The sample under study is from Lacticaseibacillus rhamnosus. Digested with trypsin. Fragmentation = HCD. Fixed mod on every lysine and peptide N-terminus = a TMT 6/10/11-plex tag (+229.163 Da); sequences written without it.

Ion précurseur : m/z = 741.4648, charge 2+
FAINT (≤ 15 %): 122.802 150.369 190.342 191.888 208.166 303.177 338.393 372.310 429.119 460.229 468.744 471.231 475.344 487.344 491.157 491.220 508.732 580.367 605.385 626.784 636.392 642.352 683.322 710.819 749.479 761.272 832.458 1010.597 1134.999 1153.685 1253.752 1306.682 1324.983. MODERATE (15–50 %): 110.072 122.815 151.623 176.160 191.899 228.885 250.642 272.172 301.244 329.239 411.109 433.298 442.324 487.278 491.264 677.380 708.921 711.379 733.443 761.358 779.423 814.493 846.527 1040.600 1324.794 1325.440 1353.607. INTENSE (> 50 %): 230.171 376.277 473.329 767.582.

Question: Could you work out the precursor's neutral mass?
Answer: Subtract 1.00728 from the m/z and multiply the result by 2: 1480.915 Da.

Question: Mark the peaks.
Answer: 376.28: y1 +K, 473.33: y2 +P, 636.39: y3 +Y, 749.48: y4 +L, 1040.60: y6 +YQ, 1153.69: y7 +I, 329.24: b1 +V, 442.32: b2 +I, 605.39: b3 +Y, 733.44: b4 +Q, 846.53: b5 +L, 301.24: a1, 230.17: whole tag

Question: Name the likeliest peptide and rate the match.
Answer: VIYQLYPK
How sure: 99%

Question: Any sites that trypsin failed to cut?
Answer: None were missed.